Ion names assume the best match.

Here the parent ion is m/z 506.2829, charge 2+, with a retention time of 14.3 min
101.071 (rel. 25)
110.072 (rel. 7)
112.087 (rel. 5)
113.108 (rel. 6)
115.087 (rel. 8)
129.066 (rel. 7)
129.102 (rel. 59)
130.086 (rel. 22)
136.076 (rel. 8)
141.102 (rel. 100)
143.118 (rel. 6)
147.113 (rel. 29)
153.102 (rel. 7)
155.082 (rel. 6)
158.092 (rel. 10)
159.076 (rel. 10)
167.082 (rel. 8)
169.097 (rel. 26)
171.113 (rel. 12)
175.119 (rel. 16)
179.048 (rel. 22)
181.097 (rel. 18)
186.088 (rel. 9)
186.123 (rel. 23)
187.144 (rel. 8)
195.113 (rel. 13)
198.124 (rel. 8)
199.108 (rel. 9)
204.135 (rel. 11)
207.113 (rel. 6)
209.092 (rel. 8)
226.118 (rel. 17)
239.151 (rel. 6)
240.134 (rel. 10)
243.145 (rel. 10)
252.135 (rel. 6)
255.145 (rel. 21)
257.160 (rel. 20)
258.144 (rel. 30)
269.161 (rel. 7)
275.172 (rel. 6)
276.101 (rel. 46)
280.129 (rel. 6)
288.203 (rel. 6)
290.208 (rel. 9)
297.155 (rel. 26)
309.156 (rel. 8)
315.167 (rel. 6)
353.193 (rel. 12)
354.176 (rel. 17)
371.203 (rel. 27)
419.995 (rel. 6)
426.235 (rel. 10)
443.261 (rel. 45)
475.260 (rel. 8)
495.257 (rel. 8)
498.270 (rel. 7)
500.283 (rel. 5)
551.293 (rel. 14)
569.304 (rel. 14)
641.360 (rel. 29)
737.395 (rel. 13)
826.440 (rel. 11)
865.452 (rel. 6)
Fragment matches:
| m/z | ion |
|---|---|
| 147.11 | y1 +K |
| 275.17 | y2 +Q |
| 443.26 | y4 +PA |
| 641.36 | y6 +PT |
| 826.44 | y8 +GQ |
| 243.15 | b2 +K[Carbamidomethyl]G |
| 371.20 | b3 +Q |
| 569.30 | b5 +PT |
| 737.40 | b7 +PA |
| 865.45 | b8 +Q |
| 129.10 | y1-H2O |
| 130.09 | y1-NH3 |
| 257.16 | y2-H2O |
| 258.14 | y2-NH3 |
| 426.24 | y4-NH3 |
| 226.12 | b2-NH3 |
| 353.19 | b3-H2O |
| 354.18 | b3-NH3 |
| 551.29 | b5-H2O |
| 297.16 | int. PAQ |
| 495.26 | int. PTPAQ |
| 101.07 | imm Q |
Peptide candidates:
* K[Carbamidomethyl]GQPTPAQK (confidence 50%)
* [Carbamidomethyl]-KGQPTPAQK (confidence 40%)
Positional isomers that this scan does not fully resolve.
Source protein: Histone H2A (bma-htz-1, A0A0K0JIB9); Precursor neutral mass: 1010.551 Da

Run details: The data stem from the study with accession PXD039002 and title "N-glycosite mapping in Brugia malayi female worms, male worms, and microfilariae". This one is from Brugia malayi. Recorded for this sample: material: microfilariae; time: microfilariae; treatment: PNGase F deglycosylation in 18O water; extract: total tryptic peptides (no enrichment). Digested with trypsin. Peptides were fragmented with HCD and the spectra were recorded on Q Exactive.